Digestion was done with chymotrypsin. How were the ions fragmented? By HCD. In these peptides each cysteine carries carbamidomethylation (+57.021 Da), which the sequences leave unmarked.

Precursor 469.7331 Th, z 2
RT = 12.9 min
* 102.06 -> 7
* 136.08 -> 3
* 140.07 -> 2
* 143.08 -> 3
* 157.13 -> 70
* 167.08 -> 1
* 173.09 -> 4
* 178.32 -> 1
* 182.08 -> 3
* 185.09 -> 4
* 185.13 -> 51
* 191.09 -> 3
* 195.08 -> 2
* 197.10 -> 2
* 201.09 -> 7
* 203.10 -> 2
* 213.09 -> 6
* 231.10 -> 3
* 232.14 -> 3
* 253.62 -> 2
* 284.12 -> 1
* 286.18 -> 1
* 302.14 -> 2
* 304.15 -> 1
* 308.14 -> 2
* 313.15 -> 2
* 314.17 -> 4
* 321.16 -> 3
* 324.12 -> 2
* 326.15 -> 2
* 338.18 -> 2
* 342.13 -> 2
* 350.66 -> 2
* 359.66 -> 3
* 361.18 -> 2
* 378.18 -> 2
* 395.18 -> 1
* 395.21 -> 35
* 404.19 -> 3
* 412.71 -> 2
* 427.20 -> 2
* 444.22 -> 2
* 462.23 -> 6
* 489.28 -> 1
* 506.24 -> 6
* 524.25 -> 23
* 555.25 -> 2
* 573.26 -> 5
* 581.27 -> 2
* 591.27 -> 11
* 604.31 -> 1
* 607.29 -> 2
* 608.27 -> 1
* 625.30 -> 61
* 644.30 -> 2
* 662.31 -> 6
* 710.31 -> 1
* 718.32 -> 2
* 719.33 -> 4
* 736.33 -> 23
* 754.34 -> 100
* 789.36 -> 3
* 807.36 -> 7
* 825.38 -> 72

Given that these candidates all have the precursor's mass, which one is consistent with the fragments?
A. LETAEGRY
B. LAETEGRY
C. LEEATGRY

B fits best. A count of matched b and y ions gives 5 for A, 10 for B and 4 for C.

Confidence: secure, 99%
Peak identities:
  102.06 E immonium
  136.08 Y immonium
  157.13 a2
  173.09 int(AE-CO)
  182.08 y1
  185.13 b2
  201.09 int(AE)
  203.10 int(ET-CO)
  213.09 int(ET-H2O)
  231.10 int(ET)
  253.62 y4-H2O²⁺
  284.12 int(AET-H2O)
  286.18 a3
  302.14 int(AET)
  304.15 y5-H2O²⁺
  313.15 y5²⁺
  314.17 b3
  321.16 y2-NH3
  338.18 y2
  378.18 y3-NH3
  395.21 y3
  404.19 y7-H2O²⁺
  444.22 int(TEGR)
  506.24 y4-H2O
  524.25 y4
  607.29 y5-H2O
  608.27 y5-NH3
  625.30 y5
  736.33 y6-H2O
  754.34 y6
  807.36 y7-H2O
  825.38 y7